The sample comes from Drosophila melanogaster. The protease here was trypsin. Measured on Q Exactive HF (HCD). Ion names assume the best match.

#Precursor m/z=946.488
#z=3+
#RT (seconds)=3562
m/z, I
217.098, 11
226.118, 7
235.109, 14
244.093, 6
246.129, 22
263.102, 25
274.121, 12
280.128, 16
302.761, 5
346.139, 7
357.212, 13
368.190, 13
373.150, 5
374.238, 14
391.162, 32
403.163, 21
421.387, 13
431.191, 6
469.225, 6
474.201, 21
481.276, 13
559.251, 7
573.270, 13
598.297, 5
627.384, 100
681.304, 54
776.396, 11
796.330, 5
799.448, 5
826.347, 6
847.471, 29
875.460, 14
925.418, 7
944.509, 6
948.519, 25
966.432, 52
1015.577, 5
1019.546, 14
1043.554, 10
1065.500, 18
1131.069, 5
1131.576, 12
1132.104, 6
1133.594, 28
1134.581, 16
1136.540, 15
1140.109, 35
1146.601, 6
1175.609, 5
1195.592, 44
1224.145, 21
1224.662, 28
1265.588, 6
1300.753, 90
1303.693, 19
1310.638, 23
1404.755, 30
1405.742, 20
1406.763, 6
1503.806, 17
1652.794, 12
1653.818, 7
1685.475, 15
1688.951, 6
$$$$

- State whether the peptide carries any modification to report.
  Yes, this peptide has carbamidomethylation on K12.

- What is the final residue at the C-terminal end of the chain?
  It is lysine (K).

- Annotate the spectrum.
  226.118 (int PAG); 235.109 (a2); 263.102 (b2); 357.212 (y3-NH3); 368.190 (int PGVN); 373.150 (b3-H2O); 374.238 (y3); 391.162 (b3); 481.276 (int PGVNL); 559.251 (b5); 627.384 (y6); 847.471 (y8); 948.519 (y9); 1019.546 (y10); 1131.576 (y22-NH3^2); 1133.594 (y11); 1140.109 (y22^2); 1175.609 (y23^2); 1224.145 (y24^2); 1303.693 (y13); 1404.755 (y14); 1503.806 (y15); 1688.951 (y16)

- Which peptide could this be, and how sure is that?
  1. FDQPAPAGTTYK[Carbamidomethyl]VTGLNATGYPGVNLK [highly likely]